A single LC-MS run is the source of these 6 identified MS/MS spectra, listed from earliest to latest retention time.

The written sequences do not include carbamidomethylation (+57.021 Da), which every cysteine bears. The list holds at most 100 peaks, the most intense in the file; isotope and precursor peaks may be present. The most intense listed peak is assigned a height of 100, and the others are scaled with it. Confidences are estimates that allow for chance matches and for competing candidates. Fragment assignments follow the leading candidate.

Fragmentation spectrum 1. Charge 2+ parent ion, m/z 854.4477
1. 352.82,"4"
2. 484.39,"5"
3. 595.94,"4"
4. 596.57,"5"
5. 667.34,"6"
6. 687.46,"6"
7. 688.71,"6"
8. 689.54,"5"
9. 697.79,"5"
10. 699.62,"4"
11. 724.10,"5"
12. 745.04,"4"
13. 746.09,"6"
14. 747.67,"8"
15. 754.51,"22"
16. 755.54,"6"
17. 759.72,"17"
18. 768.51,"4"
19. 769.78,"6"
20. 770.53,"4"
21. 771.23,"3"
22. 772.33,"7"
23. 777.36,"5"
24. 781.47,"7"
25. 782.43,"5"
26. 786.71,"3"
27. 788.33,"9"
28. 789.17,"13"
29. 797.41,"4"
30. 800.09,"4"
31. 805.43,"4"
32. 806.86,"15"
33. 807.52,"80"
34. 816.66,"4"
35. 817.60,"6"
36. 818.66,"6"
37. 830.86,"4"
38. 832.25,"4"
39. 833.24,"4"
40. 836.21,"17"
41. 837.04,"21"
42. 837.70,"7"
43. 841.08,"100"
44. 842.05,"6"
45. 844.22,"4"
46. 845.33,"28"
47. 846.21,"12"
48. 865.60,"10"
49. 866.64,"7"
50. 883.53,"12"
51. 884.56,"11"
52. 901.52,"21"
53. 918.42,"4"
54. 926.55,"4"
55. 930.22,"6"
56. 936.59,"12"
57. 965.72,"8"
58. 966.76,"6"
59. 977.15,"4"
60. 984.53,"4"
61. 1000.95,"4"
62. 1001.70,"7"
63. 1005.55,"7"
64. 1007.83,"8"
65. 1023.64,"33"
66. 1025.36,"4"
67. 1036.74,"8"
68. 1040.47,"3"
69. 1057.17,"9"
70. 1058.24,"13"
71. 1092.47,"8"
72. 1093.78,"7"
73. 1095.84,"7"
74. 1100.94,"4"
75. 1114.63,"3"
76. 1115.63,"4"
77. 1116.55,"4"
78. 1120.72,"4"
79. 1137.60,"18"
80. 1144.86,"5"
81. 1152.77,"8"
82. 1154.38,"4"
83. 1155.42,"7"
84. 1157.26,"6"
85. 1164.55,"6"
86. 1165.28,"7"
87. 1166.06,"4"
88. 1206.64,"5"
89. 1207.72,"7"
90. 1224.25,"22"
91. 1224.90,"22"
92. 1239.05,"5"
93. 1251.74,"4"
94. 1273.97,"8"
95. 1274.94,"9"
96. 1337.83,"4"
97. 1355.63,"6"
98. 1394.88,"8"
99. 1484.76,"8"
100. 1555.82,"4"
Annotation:
y6 596.57
y8 807.52
y9 936.59
y10 1023.64
y11 1137.60
y14 1394.88
b5 484.39
b9 901.52
b15 1484.76
b16 1555.82
y10-H2O 1005.55
y12-H2O 1206.64
y12-NH3 1207.72
b9-H2O 883.53
b8-H2O or y15^2 754.51
prec-H2O^2 845.33
Top hit: SLLGLSNSEPNGSVEAK(+6.02)
Posterior probability: 0.99
Other candidates: n/a
Bond coverage: 9 of 16 | Organism: Mus musculus

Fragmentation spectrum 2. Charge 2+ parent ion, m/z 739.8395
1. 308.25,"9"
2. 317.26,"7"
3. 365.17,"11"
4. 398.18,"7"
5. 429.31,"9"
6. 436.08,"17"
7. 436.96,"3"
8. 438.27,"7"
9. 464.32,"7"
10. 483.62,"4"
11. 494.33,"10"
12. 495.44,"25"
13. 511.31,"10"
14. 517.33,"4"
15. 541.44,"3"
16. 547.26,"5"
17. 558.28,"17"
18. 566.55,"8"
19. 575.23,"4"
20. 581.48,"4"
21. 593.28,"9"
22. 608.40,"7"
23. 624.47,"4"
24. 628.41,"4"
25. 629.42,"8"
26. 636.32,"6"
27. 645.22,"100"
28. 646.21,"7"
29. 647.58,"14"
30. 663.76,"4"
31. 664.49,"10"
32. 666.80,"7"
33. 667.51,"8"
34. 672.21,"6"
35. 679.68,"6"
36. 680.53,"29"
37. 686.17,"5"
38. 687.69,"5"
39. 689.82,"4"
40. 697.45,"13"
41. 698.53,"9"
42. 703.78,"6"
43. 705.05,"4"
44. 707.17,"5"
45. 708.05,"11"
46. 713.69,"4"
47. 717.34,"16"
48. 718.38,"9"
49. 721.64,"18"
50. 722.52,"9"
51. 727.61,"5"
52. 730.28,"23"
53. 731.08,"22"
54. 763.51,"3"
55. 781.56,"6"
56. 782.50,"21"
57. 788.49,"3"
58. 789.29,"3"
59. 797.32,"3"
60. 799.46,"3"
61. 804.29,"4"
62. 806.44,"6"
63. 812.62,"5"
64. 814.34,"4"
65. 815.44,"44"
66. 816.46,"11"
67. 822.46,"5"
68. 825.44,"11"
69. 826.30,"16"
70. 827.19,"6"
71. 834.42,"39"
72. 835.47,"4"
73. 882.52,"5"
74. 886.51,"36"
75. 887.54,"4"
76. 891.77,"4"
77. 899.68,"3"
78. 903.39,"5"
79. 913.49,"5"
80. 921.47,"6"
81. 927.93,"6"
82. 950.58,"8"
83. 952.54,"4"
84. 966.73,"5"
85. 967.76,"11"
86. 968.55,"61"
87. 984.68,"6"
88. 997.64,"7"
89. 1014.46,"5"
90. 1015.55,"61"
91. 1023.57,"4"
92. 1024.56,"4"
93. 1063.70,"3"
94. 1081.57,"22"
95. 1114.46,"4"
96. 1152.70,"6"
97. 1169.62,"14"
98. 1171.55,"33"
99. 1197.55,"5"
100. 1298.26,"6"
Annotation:
y3 429.31
y4 558.28
y5 645.22
y7 815.44
y8 886.51
y9 1015.55
y11 1171.55
b2 308.25
b3 365.17
b4 464.32
b5 593.28
b8 834.42
b9 921.47
b11 1197.55
b5-H2O 575.23
b7-H2O 717.34
b9-H2O 903.39
a6 636.32
a8 806.44
b7-H2O M+1 718.38
y7 M+1 816.46
b8 M+1 835.47
y8 M+1 887.54
Top hit: FCGVEAAVSEM(+15.99)TR(+6.02)
Posterior probability: 0.99
Other candidates: n/a
Bond coverage: 9 of 12 | Organism: Mus musculus

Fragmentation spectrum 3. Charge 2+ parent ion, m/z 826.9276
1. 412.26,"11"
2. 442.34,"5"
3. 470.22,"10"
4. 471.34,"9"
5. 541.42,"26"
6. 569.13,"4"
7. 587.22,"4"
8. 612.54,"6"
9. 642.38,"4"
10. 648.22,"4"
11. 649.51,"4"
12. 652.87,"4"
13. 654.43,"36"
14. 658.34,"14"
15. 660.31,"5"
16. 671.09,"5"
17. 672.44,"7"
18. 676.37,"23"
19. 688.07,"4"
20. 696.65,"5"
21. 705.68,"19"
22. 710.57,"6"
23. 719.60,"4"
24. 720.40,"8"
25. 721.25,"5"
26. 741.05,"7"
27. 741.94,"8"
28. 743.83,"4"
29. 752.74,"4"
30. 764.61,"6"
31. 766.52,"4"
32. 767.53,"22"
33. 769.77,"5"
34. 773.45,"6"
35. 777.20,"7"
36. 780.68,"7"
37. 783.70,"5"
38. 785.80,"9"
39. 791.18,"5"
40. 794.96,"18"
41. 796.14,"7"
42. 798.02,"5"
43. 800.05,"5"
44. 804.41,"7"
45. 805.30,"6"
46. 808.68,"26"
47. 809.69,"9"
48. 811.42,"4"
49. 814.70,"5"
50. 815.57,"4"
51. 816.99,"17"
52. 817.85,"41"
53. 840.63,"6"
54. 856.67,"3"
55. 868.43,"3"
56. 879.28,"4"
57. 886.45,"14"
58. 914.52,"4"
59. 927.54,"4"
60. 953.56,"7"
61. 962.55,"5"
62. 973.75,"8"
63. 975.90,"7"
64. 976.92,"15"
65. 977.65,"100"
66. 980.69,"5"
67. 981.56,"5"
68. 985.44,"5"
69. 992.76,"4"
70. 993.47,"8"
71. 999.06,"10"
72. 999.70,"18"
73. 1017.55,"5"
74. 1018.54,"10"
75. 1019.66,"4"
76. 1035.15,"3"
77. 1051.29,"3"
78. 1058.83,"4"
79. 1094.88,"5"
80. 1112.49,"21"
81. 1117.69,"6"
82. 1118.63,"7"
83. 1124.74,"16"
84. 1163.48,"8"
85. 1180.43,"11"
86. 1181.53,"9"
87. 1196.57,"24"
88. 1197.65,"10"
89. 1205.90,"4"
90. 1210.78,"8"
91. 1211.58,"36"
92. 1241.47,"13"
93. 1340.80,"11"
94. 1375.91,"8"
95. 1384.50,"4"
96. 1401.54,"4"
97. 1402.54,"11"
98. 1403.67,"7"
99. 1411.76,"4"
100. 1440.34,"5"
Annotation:
y3 412.26
y4 541.42
y5 654.43
y6 767.53
y8 977.65
y9 1124.74
y10 1211.58
y11 1340.80
y12 1411.76
b5 442.34
b7 676.37
b8 773.45
b9 886.45
b10 999.70
b11 1112.49
b7-H2O 658.34
b9-H2O 868.43
prec-H2O^2 817.85
Top hit: VAAAESM(+15.99)PLLLECAR(+6.02)
Posterior probability: 0.99
Other candidates: n/a
Bond coverage: 10 of 14 | Organism: Mus musculus

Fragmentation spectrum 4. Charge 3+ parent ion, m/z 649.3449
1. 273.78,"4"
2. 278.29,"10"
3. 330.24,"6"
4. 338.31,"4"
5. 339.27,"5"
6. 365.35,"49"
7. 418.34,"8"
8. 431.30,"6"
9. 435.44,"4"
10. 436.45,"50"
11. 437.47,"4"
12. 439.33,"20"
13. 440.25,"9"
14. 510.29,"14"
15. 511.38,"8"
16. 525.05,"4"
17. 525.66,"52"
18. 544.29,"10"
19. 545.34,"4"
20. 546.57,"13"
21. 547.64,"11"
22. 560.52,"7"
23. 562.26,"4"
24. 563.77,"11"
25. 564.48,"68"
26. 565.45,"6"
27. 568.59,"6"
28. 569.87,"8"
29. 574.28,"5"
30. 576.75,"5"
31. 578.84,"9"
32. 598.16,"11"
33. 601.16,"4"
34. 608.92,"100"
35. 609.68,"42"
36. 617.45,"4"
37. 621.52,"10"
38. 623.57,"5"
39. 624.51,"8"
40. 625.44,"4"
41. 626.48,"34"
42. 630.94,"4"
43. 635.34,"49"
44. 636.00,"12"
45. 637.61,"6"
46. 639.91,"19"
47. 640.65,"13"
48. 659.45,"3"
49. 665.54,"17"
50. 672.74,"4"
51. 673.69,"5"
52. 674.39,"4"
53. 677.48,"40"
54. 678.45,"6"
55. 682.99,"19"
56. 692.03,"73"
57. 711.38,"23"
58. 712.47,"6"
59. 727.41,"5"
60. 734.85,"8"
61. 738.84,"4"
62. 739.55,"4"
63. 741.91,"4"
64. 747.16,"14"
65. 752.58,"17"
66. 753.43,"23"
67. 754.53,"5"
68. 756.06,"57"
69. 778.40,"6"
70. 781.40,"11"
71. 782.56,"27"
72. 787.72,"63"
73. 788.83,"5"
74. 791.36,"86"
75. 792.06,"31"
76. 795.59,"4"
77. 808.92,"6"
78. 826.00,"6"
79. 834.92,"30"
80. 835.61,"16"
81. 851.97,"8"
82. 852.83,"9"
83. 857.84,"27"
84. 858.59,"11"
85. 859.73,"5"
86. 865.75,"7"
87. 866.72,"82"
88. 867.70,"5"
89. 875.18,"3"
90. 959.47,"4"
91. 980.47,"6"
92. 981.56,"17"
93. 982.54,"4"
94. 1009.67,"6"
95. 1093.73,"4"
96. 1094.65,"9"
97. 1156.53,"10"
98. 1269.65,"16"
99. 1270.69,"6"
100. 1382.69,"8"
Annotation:
y2 278.29
y3 365.35
y4 436.45
y5 564.48
y6 677.48
y11^2 672.74
y14^2 866.72
b3 330.24
b8 1009.67
b9 1156.53
b9^2 578.84
b10 1269.65
b10^2 635.34
b11 1382.69
b11^2 692.03
b12^2 756.06
b13^2 791.36
b14^2 834.92
y4-H2O 418.34
y5-H2O 546.57
y6-H2O 659.45
b9-H2O^2 569.87
b10-H2O^2 626.48
b11-H2O^2 682.99
b12-H2O^2 747.16
b13-H2O^2 782.56
y4 M+1 437.47
y5 M+1 565.45
y6 M+1 678.45
b10 M+1 1270.69
Top hit: TLDSWR(+6.02)DEFLIQASPR(+6.02)
Posterior probability: 0.99
Other candidates: n/a
Bond coverage: 10 of 15 | Organism: Mus musculus

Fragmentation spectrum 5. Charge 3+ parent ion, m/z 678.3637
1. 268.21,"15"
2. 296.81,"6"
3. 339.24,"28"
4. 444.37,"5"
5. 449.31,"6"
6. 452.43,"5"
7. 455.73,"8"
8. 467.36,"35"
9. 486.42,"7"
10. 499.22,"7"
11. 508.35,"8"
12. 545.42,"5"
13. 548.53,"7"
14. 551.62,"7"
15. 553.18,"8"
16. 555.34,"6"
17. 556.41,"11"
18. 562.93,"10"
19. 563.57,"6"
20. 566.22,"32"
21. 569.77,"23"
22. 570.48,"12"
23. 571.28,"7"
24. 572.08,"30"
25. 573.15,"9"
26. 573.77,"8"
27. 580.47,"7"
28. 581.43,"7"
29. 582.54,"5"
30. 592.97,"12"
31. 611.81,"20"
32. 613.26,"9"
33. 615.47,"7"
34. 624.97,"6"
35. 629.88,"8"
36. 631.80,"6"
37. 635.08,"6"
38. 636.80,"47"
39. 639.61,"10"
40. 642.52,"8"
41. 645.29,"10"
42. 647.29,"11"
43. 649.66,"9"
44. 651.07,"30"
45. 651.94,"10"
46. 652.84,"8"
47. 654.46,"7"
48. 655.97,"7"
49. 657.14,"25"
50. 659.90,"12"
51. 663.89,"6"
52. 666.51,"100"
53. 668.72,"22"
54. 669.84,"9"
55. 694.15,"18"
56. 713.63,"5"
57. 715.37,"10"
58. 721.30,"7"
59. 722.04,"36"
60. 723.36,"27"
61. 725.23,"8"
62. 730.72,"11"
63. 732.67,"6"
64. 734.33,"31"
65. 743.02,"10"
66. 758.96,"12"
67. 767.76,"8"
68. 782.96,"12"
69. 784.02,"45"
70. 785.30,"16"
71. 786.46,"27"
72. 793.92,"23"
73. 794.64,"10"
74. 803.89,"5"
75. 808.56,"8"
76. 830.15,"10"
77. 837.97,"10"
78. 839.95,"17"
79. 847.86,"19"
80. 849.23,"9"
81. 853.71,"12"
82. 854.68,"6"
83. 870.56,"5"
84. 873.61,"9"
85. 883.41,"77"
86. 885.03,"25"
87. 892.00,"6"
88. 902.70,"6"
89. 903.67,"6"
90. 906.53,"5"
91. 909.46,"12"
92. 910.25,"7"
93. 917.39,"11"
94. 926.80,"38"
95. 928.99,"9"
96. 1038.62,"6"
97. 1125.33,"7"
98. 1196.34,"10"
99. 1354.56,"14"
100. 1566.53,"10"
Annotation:
y2 268.21
y3 339.24
y4 467.36
y5 566.22
y7 808.56
y8 909.46
y12^2 647.29
y14^2 732.67
y15^2 767.76
y18^2 903.67
b5 499.22
b6 570.48
b12^2 562.93
b13^2 613.26
b14 1354.56
b15^2 734.33
b16^2 784.02
b17^2 847.86
b18^2 883.41
b19^2 926.80
y4-H2O 449.31
y15-H2O^2 758.96
y16-H2O^2 794.64
y17-H2O^2 830.15
b8-NH3 or y14-H2O^2 723.36
Top hit: LNEAAAGLNQAATELVQASR(+6.02)
Posterior probability: 0.99
Other candidates: n/a
Bond coverage: 12 of 19 | Organism: Mus musculus

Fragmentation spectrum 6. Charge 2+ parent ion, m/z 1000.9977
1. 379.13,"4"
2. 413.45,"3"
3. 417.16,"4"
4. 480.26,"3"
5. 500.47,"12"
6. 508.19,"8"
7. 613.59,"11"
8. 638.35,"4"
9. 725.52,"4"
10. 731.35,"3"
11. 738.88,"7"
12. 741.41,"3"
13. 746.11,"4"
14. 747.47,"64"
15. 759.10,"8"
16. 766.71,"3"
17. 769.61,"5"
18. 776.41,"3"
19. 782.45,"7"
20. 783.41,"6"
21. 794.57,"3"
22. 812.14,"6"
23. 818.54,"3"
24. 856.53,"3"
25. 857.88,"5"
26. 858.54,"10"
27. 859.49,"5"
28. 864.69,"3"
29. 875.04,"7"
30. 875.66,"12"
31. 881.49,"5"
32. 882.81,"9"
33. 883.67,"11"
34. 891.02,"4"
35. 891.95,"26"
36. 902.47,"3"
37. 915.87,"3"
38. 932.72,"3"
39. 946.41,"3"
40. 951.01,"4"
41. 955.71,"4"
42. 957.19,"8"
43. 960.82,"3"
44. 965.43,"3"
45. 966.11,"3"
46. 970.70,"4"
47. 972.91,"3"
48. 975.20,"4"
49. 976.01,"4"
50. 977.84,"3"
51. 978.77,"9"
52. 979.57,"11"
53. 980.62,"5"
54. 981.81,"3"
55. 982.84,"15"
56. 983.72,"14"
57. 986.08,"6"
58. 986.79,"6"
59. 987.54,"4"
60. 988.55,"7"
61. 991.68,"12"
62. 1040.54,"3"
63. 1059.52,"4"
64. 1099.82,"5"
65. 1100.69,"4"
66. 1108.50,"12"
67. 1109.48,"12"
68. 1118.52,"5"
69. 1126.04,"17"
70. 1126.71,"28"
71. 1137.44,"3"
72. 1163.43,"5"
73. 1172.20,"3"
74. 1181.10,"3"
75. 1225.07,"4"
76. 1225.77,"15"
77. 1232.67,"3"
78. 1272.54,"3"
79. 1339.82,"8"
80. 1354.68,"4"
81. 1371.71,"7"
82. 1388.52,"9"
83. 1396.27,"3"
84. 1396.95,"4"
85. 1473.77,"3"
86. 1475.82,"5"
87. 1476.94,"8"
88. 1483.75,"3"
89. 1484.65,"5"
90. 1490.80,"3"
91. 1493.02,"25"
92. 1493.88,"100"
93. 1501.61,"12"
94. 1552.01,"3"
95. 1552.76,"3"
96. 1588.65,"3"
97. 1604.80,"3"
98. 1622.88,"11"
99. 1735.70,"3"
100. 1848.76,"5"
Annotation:
y3 413.45
y4 500.47
y7 769.61
y8 883.67
y10 1126.71
y11 1225.77
y12 1339.82
y13 1396.95
y14 1493.88
y14^2 747.47
y15 1622.88
y16^2 891.95
b3 379.13
b4 508.19
b7 776.41
b8 875.66
b10 1118.52
b11 1232.67
b13 1388.52
b14 1501.61
b15 1588.65
b16 1735.70
y9-H2O 979.57
y14-H2O 1475.82
y14-NH3 1476.94
b8-NH3 858.54
b9-NH3 987.54
b12-NH3 1272.54
b13-NH3 1371.71
b14-H2O 1483.75
b14-NH3 1484.65
a4 480.26
a14 1473.77
y5 or y11^2 613.59
b8-NH3 M+1 859.49
Top hit: AFCEPGNVENNGVLSFIK(+6.02)
Posterior probability: 0.99
Other candidates: n/a
Bond coverage: 13 of 17 | Organism: Mus musculus

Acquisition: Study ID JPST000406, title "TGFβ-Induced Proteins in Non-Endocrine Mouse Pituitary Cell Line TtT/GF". The material is from Mus musculus. The study asks which proteins are induced by TGFβ in the mouse pituitary cell line TtT/GF, which has folliculostellate and pericyte-like properties. SILAC was used: vehicle-treated cells in light medium were mixed with heavy-labelled cells treated with TGFβ or with the TGFβ receptor I inhibitor SB431542, in three experiments, with fractionated samples measured twice. The peptides result from digestion with trypsin. The experiment used LTQ Orbitrap as its mass spectrometer. MS2 resolution: low (0.5 m/z tolerance).